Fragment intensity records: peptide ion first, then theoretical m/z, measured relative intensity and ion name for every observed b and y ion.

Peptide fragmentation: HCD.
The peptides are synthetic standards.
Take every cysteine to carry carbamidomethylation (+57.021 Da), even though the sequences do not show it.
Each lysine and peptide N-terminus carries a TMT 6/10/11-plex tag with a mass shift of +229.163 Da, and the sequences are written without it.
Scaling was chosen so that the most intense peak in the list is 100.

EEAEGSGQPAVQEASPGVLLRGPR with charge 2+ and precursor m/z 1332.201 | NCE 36
175.1190	11	y1
272.1717	12	y2
329.1932	31	y3
359.2128	21	b1
485.2943	5	y4
488.2554	35	b2
559.2925	21	b3
598.3784	5	y5
688.3351	48	b4
711.4624	6	y6
745.3566	18	b5
823.9705	22	y16(2+)
832.3886	21	b6
889.4100	27	b7
916.5105	8	y18(2+)
960.0265	11	y19(2+)
964.6050	25	y9
988.5372	100	y20(2+)
1017.4686	99	b8
1051.6371	11	y10
1053.0586	4	y21(2+)
1088.5771	67	y22(2+)
1114.5214	6	b9
1122.6742	41	y11
1153.0984	50	y23(2+)
1185.5585	23	b10
1245.1453	15	b23(2+)
1251.7168	9	y12
1284.6270	26	b11
1379.7754	11	y13
1412.6855	10	b12
1478.8438	4	y14
1541.7281	17	b13
1612.7653	7	b14
1646.9337	13	y16
1699.7972	9	b15

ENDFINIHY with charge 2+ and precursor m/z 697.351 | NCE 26
319.1401	52	y2
359.2128	1	b1
432.2242	5	y3
546.2671	5	y4
588.2827	17	b3
606.8141	48	b8(2+)
659.3511	1	y5
735.3511	22	b4
806.4196	6	y6
848.4351	23	b5
962.4781	84	b6
1035.4894	2	y8
1075.5621	100	b7

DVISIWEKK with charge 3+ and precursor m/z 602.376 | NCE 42
345.1971	100	b1
367.2704	19	y2(2+)
376.2757	43	y1
431.7917	7	y3(2+)
444.2656	69	b2
524.8314	22	y4(2+)
557.3496	44	b3
581.3734	9	y5(2+)
624.8895	22	y6(2+)
644.3817	56	b4
681.4315	13	y7(2+)
715.4264	4	b8(2+)
730.9657	11	y8(2+)
733.5336	11	y2
757.4657	25	b5
862.5762	12	y3
943.5450	9	b6
1048.6555	16	y4
1072.5876	10	b7
1161.7396	3	y5
1248.7716	10	y6

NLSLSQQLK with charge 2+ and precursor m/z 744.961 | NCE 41
344.2131	100	b1
376.2757	57	y1
457.2972	45	b2
489.3598	31	y2
544.3292	69	b3
617.4184	19	y3
657.4133	26	b4
744.4453	22	b5
745.4769	31	y4
832.5090	20	y5
872.5039	15	b6
945.5930	7	y6
1000.5625	14	b7
1032.6251	9	y7
1113.6465	3	b8
1145.7091	4	y8

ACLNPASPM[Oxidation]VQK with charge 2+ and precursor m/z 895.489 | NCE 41
301.2073	44	b1
376.2757	40	y1
461.2380	88	b2
504.3343	35	y2
574.3220	39	b3
603.4027	19	y3
688.3650	100	b4
785.4177	13	b5
847.4909	3	y5
856.4548	24	b6
934.5229	1	y6
943.4869	23	b7

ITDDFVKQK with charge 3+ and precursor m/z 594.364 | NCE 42
343.2543	55	b1
376.2757	61	y1
431.2997	16	y3(2+)
444.3019	17	b2
480.8340	12	y4(2+)
504.3343	53	y2
554.3682	73	y5(2+)
559.3289	55	b3
611.8817	30	y6(2+)
639.3789	10	b7(2+)
669.3951	7	y7(2+)
674.3558	100	b4
719.9189	35	y8(2+)
821.4243	34	b5
861.5922	15	y3
920.4927	19	b6
960.6606	5	y4
1222.7560	2	y6

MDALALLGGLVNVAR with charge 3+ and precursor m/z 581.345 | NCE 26
175.1190	3	y1
246.1561	3	y2
345.2245	3	y3
449.7771	7	y9(2+)
459.2674	17	y4
506.3191	2	y10(2+)
547.2748	3	b3
558.3358	27	y5
660.3588	12	b4
671.4199	7	y6
728.4413	31	y7
731.3959	72	b5
785.4628	100	y8
844.4800	73	b6
898.5469	19	y9
957.5640	3	b7
1011.6309	2	y10
1071.6069	6	b9

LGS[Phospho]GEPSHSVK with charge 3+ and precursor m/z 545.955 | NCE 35
343.2543	7	b1
350.2212	47	y4(2+)
376.2757	50	y1
393.7372	8	y5(2+)
400.2757	3	b2
442.2636	35	y6(2+)
475.3441	44	y2
535.2956	5	y8(2+)
537.7446	3	b8(2+)
562.3762	100	y3
567.2741	2	b3
581.2606	2	b9(2+)
699.4351	12	y4
753.3381	18	b5
786.4671	7	y5
883.5199	3	y6
937.4230	2	b7

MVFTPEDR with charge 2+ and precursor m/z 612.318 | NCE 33
175.1190	100	y1
290.1459	72	y2
361.2107	37	b1
460.2791	28	b2
516.2413	9	y4
607.3475	25	b3
617.2889	6	y5
708.3952	32	b4
764.3574	11	y6
863.4258	12	y7
934.4905	15	b6
1049.5175	14	b7

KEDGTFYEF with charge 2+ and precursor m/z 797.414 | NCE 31
166.0863	3	y1
295.1288	2	y2
444.7632	3	b4(2+)
458.1922	1	y3
495.2870	23	b5(2+)
568.8212	69	b6(2+)
587.4281	4	b1
650.3529	64	b7(2+)
714.8742	100	b8(2+)
716.4707	2	b2
831.4976	10	b3
888.5191	3	b4
989.5668	10	b5
1136.6353	13	b6
1299.6985	5	b7
1428.7411	2	b8

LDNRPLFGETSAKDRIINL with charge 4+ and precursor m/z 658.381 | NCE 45
132.1019	4	y1
246.1448	6	y2
343.2543	38	b1
359.2289	2	y3
364.7163	20	b4(2+)
458.2812	100	b2
469.7847	4	b6(2+)
543.3189	5	b7(2+)
571.8296	7	b8(2+)
572.3242	20	b3
628.4141	18	y5
629.8876	3	y9(2+)
630.0280	4	b13(3+)
636.3509	11	b9(2+)
668.3702	15	b14(3+)
680.4115	3	y10(2+)
686.8748	4	b10(2+)
725.0812	2	y17(3+)
728.4252	2	b4
730.3907	4	b11(2+)
743.4410	10	y6
765.9093	3	b12(2+)
825.4780	5	b5
846.9777	7	y13(2+)
952.0461	4	y15(2+)
1002.0518	3	b14(2+)

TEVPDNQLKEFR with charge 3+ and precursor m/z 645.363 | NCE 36
175.1190	37	y1
322.1874	58	y2
331.2179	12	b1
404.7476	2	y4(2+)
451.2299	4	y3
460.2605	62	b2
525.3189	1	y6(2+)
559.3289	68	b3
582.3403	100	y7(2+)
656.3817	1	b4
688.3802	35	y9(2+)
737.9144	14	y10(2+)
742.4297	12	b9(2+)
771.4086	59	b5
802.4357	7	y11(2+)
806.9510	28	b10(2+)
808.4879	7	y4
880.4852	21	b11(2+)
885.4515	8	b6
921.5719	4	y5
1013.5101	8	b7
1049.6305	2	y6
1126.5941	4	b8
1163.6735	6	y7
1278.7003	3	y8
1375.7532	30	y9